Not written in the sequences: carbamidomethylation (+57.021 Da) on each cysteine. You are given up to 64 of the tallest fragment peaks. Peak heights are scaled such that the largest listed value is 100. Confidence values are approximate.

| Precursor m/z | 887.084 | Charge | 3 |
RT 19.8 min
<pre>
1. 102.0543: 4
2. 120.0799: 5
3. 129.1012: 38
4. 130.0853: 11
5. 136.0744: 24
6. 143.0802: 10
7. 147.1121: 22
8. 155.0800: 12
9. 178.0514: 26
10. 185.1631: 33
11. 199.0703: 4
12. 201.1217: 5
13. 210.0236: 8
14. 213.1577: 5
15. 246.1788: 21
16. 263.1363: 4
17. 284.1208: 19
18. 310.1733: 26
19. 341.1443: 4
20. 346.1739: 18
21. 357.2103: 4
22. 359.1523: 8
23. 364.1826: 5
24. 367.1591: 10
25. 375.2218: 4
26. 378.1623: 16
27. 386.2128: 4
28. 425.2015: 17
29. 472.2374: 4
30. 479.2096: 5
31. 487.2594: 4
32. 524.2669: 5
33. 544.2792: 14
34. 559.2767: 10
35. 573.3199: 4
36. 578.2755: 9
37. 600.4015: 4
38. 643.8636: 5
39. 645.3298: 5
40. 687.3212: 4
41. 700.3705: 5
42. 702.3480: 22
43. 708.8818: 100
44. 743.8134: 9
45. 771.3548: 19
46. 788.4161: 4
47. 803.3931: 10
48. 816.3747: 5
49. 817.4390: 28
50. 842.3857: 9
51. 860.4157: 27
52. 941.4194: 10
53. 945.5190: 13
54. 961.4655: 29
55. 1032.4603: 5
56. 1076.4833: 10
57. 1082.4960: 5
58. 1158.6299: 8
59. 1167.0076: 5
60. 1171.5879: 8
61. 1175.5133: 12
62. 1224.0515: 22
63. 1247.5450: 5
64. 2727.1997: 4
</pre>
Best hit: VIPGETVGREDTGTGNDTGTGTGTGPRG - probable, 90%
Calculated monoisotopic mass: 2658.2481 Da; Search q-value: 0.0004; Source protein: Translocase protein (SCO3768, Q9F2L3); Residues: 55-82; Organism: Streptomyces coelicolor
Explained peaks: imm(E) at 102.0543, a2 at 185.1631, b2 at 213.1577, internal-PGE at 284.1208, y4 at 386.2128, y11-H2O++ at 472.2374, y5 at 487.2594, y6 at 544.2792, y7 at 645.3298, y8 at 702.3480, y9 at 803.3931, y10 at 860.4157, y11 at 961.4655, y12 at 1076.4833, y23++ at 1082.4960, y25-NH3++ at 1167.0076, y25++ at 1175.5133, y26++ at 1224.0515, y14 at 1247.5450

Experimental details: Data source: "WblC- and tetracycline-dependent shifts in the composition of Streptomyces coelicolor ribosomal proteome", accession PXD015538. The analysed material came from Streptomyces coelicolor A3(2). Sample details: strain: A3(2); material: 70S ribosome fraction; genotype: wblC deletion mutant; treatment: tetracycline; dose: 0.25 µg/ml; time: 2 h. The proteins had been digested by trypsin. Fragmentation was carried out by HCD, with Q Exactive as the instrument.